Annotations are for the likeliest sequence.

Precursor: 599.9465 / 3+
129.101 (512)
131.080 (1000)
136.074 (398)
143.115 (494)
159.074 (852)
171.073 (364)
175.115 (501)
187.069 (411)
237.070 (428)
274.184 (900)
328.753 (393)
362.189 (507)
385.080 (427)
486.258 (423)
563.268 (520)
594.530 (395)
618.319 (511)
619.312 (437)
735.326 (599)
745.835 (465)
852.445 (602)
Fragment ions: 274.184 y2, 852.445 y7, 735.326 y13^2, 159.074 b2, 619.312 y5-H2O, 131.080 a2
Best hit: SAVADNDSGESKFSEVR
Est. probability: 90%
Modifications: none
Chemical formula: C73H116N22O31
Monoisotopic mass: 1796.8177 Da
Share of listed intensity explained: 39%
Bonds covered: 4 of 16
Precursor neutral mass: 1796.818 Da
Stretches of unproven order: S1-A2, V3-A4, D5-E10, S11-E15, V16-R17

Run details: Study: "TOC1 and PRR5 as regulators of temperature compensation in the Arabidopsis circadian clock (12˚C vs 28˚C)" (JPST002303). The material is from Arabidopsis thaliana. The proteins were cleaved with trypsin. MS2 spectra: HCD, acquired on Orbitrap Exploris 480.